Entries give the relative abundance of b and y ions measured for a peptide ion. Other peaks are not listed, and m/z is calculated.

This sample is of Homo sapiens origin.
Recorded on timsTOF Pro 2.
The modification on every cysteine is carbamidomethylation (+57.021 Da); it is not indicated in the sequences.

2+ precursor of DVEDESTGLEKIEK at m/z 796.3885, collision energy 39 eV
```
389.239;34.9 (y3)
459.172;100.0 (b4)
588.215;39.0 (b5)
646.377;39.0 (y5)
816.483;57.4 (y7)
917.530;40.2 (y8)
1004.562;36.1 (y9)
1248.632;24.1 (y11)
1316.622;22.9 (b12)
```

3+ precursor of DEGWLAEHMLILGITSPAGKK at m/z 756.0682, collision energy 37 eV
```
486.298;100.0 (y10 2+)
587.351;67.8 (y6)
688.399;62.7 (y7)
833.471;61.6 (y16 2+)
858.504;40.1 (y9)
890.013;80.8 (y17 2+)
971.588;83.6 (y10)
1011.564;71.7 (y19 2+)
1084.672;45.2 (y11)
1182.525;39.6 (b10)
1295.609;32.8 (b11)
```

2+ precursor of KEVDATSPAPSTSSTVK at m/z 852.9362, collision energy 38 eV
```
434.261;64.5 (y4)
543.277;76.6 (b5)
622.341;100.0 (y6)
644.325;50.0 (b6)
731.357;72.6 (b7)
806.425;65.3 (y8)
974.515;45.2 (y10)
1162.595;54.8 (y12)
1233.632;36.3 (y13)
```

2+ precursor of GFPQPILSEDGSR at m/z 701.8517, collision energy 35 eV
```
302.150;29.9 (b3)
319.172;41.7 (y3)
430.208;53.2 (b4)
434.199;41.0 (y4)
527.261;27.3 (b5)
563.242;52.9 (y5)
640.345;25.5 (b6)
650.274;46.8 (y6)
763.358;48.2 (y7)
840.461;30.6 (b8)
876.442;29.1 (y8)
969.504;31.3 (b9)
973.495;100.0 (y9)
1101.553;41.7 (y10)
1198.606;30.9 (y11)
```

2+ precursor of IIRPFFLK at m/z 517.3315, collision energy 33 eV
```
227.175;24.6 (b2)
383.277;19.9 (b3)
407.265;61.6 (y3)
480.329;20.2 (b4)
627.398;79.5 (b5)
651.386;54.7 (y5)
774.466;100.0 (b6)
807.488;38.1 (y6)
887.550;27.3 (b7)
920.572;34.0 (y7)
```

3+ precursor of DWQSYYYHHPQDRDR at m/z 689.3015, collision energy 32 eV
```
302.114;70.7 (b2)
430.172;54.3 (b3)
517.204;47.4 (b4)
612.287;34.9 (y9 2+)
689.286;75.0 (b10 2+)
689.333;65.5 (y5)
693.819;100.0 (y10 2+)
775.350;51.3 (y11 2+)
818.866;47.4 (y12 2+)
882.896;63.8 (y13 2+)
946.393;76.3 (b14 2+)
1280.512;27.1 (b9)
```

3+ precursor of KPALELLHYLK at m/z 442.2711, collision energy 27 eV
```
383.247;42.4 (b7 2+)
410.276;70.7 (b4)
539.319;86.4 (b5)
550.329;56.5 (y9 2+)
560.319;73.3 (y4)
598.856;100.0 (y10 2+)
652.403;45.0 (b6)
673.403;45.6 (y5)
765.487;45.0 (b7)
786.487;36.6 (y6)
902.546;50.2 (b8)
915.530;34.5 (y7)
1028.614;69.6 (y8)
1099.651;48.7 (y9)
```

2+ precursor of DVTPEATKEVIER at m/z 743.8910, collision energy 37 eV
```
316.150;92.1 (b3)
516.314;100.0 (y4)
714.330;99.0 (b7)
874.499;81.2 (y7)
971.468;21.8 (b9)
1074.579;58.4 (y9)
1171.632;84.2 (y10)
1183.620;86.1 (b11)
```

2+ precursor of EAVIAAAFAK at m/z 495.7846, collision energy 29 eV
```
201.087;30.3 (b2)
300.155;72.9 (b3)
413.239;100.0 (b4)
507.293;44.9 (y5)
578.330;42.2 (y6)
691.414;72.9 (y7)
790.482;40.0 (y8)
861.519;40.0 (y9)
```

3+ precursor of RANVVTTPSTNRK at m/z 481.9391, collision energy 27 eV
```
441.257;54.9 (b4)
518.305;100.0 (y4)
540.325;16.0 (b5)
641.373;54.2 (b6)
702.389;80.6 (y6)
742.421;66.0 (b7)
803.437;35.4 (y7)
904.485;42.4 (y8)
```

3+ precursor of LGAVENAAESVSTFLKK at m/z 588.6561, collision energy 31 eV
```
242.150;69.5 (b3)
275.208;36.3 (y2)
636.408;28.8 (y5)
647.854;38.5 (y12 2+)
655.341;38.1 (b7)
712.375;100.0 (y13 2+)
723.440;24.3 (y6)
726.378;45.6 (b8)
761.909;54.9 (y14 2+)
797.428;69.9 (y15 2+)
822.508;30.1 (y7)
825.938;92.9 (y16 2+)
855.421;61.5 (b9)
909.540;50.9 (y8)
942.453;38.5 (b10)
1038.583;38.9 (y9)
1109.620;23.0 (y10)
1180.657;24.3 (y11)
1294.700;37.2 (y12)
1423.743;10.6 (y13)
```